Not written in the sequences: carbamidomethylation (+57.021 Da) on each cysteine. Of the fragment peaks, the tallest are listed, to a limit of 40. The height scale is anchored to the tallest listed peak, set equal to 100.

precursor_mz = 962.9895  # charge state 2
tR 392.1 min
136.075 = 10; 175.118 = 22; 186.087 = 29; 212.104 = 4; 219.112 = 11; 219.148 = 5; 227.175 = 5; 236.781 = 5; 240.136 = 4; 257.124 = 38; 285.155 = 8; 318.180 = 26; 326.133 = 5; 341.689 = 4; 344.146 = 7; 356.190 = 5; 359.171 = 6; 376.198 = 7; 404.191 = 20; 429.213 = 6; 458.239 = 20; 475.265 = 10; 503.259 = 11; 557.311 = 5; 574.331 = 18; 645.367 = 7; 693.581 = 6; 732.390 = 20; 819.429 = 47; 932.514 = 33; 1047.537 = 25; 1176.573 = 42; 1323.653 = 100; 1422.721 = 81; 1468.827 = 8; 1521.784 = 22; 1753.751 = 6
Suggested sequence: GQAFVVFEDISSATNALR
Certainty: almost certain, 99%
PTMs: none
Calculated mass: 1923.9690 Da
Share of listed intensity explained: 83%
Cleavages seen: 13 of 17
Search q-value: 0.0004
From protein: RRM domain-containing protein (TRIADDRAFT_18899, B3RKP7)
Position in protein: 52-69
Measured neutral mass: 1923.964 Da
Assignments: 175.118 y(1); 186.087 b(2); 219.112 int AF; 257.124 b(3); 318.180 int AFV; 376.198 a(4); 404.191 b(4); 475.265 a(5); 503.259 b(5); 574.331 y(5); 645.367 y(6); 732.390 y(7); 819.429 y(8); 932.514 y(9); 1047.537 y(10); 1176.573 y(11); 1323.653 y(12); 1422.721 y(13); 1521.784 y(14)

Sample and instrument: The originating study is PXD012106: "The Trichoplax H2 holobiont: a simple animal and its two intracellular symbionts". The sample is from Trichoplax sp. H2. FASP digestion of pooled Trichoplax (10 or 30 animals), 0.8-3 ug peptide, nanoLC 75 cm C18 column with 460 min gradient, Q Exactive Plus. The sample: material: whole animals. The proteins had been digested by trypsin. Peptide fragmentation: HCD.